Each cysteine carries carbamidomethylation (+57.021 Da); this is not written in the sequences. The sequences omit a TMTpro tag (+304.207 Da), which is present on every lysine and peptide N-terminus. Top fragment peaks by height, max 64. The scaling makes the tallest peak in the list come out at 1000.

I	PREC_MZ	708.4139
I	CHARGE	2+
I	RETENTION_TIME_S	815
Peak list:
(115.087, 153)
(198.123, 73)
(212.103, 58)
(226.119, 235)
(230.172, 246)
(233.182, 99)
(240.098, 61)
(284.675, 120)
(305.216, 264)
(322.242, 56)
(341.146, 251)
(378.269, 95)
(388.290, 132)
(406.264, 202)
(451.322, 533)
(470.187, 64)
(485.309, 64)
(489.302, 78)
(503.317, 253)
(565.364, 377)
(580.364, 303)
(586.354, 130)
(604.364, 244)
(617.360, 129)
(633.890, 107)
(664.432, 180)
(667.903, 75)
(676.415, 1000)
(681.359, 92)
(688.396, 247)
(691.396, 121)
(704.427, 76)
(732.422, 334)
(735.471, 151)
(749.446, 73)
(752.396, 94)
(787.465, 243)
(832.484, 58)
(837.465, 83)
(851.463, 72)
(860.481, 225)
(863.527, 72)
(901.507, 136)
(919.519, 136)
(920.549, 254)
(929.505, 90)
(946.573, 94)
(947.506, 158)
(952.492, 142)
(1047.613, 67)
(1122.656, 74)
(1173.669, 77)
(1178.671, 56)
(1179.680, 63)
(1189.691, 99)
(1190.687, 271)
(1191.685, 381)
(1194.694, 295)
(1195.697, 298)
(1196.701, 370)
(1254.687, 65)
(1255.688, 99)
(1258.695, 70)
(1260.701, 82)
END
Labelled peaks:
451.322,y1 +K
565.364,y2 +N
664.432,y3 +V
735.471,y4 +A
863.527,y5 +Q
406.264,b1 +T
681.359,b3 +M[Oxidation]Q
752.396,b4 +A
851.463,b5 +V
946.573,y6-CH4SO
489.302,b2-CH4SO
617.360,b3-CH4SO
688.396,b4-CH4SO
787.465,b5-CH4SO
901.507,b6-CH4SO
947.506,b6-H2O
378.269,a1
676.415,prec-CH4SO 2+
305.216,intact tag
Candidate: TM[Oxidation]QAVNK [secure]
Chemical formula: C48[13C]14H108N12[15N]4O18S | Calculated monoisotopic mass: 1414.8099 Da | Error: +2.3 ppm | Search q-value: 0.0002 | Protein: Charged multivesicular body protein 2b (CHMP2B, Q9UQN3)
Likely also present: PTTQQSPQDEQEK [z=3] - b2 503.317, y2 580.364, b3 604.364, b4 732.422, y4 837.465, b5 860.481, y5 952.492

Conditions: Organism of origin: Homo sapiens. Sample conditions: material: cells. Peptides were produced with trypsin as the protease. Ions fragmented via HCD.